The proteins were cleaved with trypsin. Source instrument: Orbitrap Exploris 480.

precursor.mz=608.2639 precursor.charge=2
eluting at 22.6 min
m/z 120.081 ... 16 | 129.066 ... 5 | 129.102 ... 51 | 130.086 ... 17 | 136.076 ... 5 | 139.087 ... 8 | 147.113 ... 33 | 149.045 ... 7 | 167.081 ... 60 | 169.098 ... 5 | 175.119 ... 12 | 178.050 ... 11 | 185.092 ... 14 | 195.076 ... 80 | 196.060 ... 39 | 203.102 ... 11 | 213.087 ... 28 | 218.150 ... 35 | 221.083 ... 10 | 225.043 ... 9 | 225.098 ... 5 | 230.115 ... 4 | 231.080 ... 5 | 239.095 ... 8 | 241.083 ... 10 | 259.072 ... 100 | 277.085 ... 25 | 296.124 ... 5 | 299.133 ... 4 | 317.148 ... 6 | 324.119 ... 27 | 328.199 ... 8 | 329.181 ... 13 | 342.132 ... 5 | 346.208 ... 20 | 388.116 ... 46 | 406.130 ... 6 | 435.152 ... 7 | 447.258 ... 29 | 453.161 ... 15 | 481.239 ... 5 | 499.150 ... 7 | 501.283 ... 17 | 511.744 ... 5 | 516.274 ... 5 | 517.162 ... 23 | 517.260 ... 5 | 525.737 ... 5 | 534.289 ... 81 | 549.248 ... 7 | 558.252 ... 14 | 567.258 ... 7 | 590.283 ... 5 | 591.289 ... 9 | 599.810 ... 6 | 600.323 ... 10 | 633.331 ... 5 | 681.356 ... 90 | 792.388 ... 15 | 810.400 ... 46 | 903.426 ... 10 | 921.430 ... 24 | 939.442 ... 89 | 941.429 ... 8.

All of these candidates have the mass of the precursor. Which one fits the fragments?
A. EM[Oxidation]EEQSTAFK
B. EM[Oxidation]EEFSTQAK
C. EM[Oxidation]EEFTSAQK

Best fit: B
Matched b and y ions: 6 for A, 10 for B and 8 for C.

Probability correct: 0.99
Peak annotations:
- immonium F, 120.08
- y1-H2O, 129.10
- y1-NH3, 130.09
- y1, 147.11
- b2-CH4SO, 213.09
- y2, 218.15
- internal TQ, 230.12
- b2-H2O, 259.07
- b2, 277.09
- internal STQ-H2O, 299.13
- internal STQ, 317.15
- y3-H2O, 328.20
- y3-NH3, 329.18
- b3-CH4SO, 342.13
- y3, 346.21
- b3-H2O, 388.12
- b3, 406.13
- y4, 447.26
- y5-H2O, 516.27
- b4-H2O, 517.16
- y5-NH3, 517.26
- y5, 534.29
- y6, 681.36
- y7-H2O, 792.39
- y7, 810.40
- y8-H2O, 921.43
- y8, 939.44